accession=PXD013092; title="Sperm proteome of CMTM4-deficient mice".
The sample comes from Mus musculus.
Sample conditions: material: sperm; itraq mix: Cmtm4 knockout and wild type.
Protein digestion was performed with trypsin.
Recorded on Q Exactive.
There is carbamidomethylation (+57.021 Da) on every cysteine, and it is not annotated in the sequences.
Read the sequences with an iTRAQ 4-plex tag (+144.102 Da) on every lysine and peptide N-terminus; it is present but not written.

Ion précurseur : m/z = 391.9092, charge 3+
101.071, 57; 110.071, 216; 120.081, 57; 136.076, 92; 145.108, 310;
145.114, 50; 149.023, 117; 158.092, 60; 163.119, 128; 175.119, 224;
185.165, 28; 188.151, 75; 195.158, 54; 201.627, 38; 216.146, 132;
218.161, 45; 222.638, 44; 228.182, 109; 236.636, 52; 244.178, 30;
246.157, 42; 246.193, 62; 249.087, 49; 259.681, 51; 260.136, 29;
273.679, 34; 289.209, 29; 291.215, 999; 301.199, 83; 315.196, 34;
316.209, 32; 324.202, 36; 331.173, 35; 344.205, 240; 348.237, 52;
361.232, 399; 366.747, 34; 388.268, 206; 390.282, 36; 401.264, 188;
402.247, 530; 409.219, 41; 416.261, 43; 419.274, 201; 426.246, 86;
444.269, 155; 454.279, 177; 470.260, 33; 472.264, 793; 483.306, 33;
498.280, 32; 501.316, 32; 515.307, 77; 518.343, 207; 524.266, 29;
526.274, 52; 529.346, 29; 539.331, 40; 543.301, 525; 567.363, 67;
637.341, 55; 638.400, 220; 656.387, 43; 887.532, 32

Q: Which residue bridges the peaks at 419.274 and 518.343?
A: Taking the difference yields 99.069, in agreement with valine (V), residue mass 99.068.

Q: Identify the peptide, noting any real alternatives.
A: AQQALVQK
Probability correct: 99%

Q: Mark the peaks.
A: 291.215 is y1, 419.274 is y2, 518.343 is y3, 216.146 is b1, 344.205 is b2, 472.264 is b3, 543.301 is b4, 656.387 is b5, 401.264 is y2-H2O, 402.247 is y2-NH3, 201.627 is y2-NH3^2+, 501.316 is y3-NH3, 526.274 is b4-NH3, 188.151 is a1, 316.209 is a2, 444.269 is a3, 515.307 is a4, 101.071 is immonium Q, 145.108 is tag ion